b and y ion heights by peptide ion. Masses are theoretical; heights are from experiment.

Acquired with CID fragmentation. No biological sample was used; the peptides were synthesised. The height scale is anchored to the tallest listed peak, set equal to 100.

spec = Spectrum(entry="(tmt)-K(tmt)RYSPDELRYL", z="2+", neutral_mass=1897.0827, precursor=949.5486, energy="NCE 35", peak_list=[(451.266,4,"y3"),(545.842,1,"b5^2"),(564.350,36,"y4"),(587.428,3,"b1"),(603.356,17,"b6^2"),(667.877,3,"b7^2"),(693.393,71,"y5"),(724.419,4,"b8^2"),(743.529,6,"b2"),(802.470,33,"b9^2"),(808.420,2,"y6"),(884.001,14,"b10^2"),(905.473,14,"y7"),(906.593,6,"b3"),(992.505,4,"y8"),(993.625,4,"b4"),(1090.677,2,"b5"),(1155.568,6,"y9"),(1205.704,100,"b6"),(1334.747,23,"b7"),(1447.831,1,"b8")])

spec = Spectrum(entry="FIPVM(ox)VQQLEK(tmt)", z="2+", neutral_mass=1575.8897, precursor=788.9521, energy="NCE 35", peak_list=[(358.213,7,"b3"),(376.276,100,"y1"),(487.298,7,"y6^2"),(505.318,33,"y2"),(618.402,47,"y3"),(658.876,27,"y9^2"),(746.461,7,"y4"),(959.502,67,"b8"),(1072.586,20,"b9"),(1201.629,60,"b10"),(1219.692,53,"y8")])

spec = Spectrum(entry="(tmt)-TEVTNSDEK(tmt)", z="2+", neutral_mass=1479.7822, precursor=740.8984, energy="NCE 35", peak_list=[(331.218,13,"b1"),(354.192,1,"y4^2"),(376.276,41,"y1"),(411.214,1,"y5^2"),(460.260,46,"b2"),(461.738,8,"y6^2"),(505.318,100,"y2"),(511.272,5,"y7^2"),(559.329,27,"b3"),(575.793,8,"y8^2"),(620.345,14,"y3"),(660.377,24,"b4"),(707.377,29,"y4"),(774.419,13,"b5"),(821.420,22,"y5"),(861.452,6,"b6"),(922.468,44,"y6"),(976.478,95,"b7"),(1021.536,27,"y7"),(1105.521,19,"b8"),(1150.579,14,"y8")])

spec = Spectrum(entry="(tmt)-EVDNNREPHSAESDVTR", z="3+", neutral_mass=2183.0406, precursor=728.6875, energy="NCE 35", peak_list=[(276.167,1,"y2"),(359.213,6,"b1"),(375.235,33,"y3"),(432.707,2,"y8^2"),(458.281,3,"b2"),(479.251,8,"b6^2"),(490.262,2,"y4"),(501.236,2,"y9^2"),(543.773,18,"b7^2"),(549.762,7,"y10^2"),(573.308,44,"b3"),(577.294,12,"y5"),(592.299,5,"b8^2"),(660.828,10,"b9^2"),(687.351,23,"b4"),(692.334,34,"y12^2"),(704.344,9,"b10^2"),(706.337,32,"y6"),(739.863,2,"b11^2"),(749.356,5,"y13^2"),(777.374,2,"y7"),(804.384,19,"b12^2"),(806.377,75,"y14^2"),(847.900,1,"b13^2"),(864.406,11,"y8"),(905.414,100,"b14^2"),(913.425,15,"y16^2"),(954.948,9,"b15^2"),(957.495,2,"b6"),(1005.472,12,"b16^2"),(1086.538,3,"b7"),(1098.517,12,"y10"),(1227.560,6,"y11")])

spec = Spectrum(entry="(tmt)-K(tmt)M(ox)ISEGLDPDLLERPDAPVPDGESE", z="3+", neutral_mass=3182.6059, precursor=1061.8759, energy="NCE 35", peak_list=[(467.793,2,"b4^2"),(532.315,4,"b5^2"),(560.825,2,"b6^2"),(587.428,3,"b1"),(617.367,4,"b7^2"),(633.236,50,"y6"),(634.791,3,"y12^2"),(674.881,100,"b8^2"),(723.407,1,"b9^2"),(732.305,1,"y7"),(780.921,17,"b10^2"),(829.357,7,"y8"),(837.463,9,"b11^2"),(869.910,2,"y16^2"),(894.005,7,"b12^2"),(900.395,29,"y9"),(918.437,6,"y17^2"),(934.580,2,"b4"),(958.526,6,"b13^2"),(975.950,2,"y18^2"),(1015.421,3,"y10"),(1032.492,4,"y19^2"),(1036.577,21,"b14^2"),(1112.474,11,"y11"),(1120.644,1,"b6"),(1142.617,48,"b16^2"),(1178.135,18,"b17^2"),(1226.661,4,"b18^2"),(1233.728,3,"b7"),(1268.575,11,"y12"),(1276.196,98,"b19^2"),(1348.755,24,"b8"),(1382.236,2,"b21^2"),(1397.618,5,"y13"),(1475.268,4,"b23^2"),(1510.702,4,"y14"),(1560.834,3,"b10"),(1623.786,7,"y15"),(1835.866,26,"y17"),(1950.893,1,"y18")])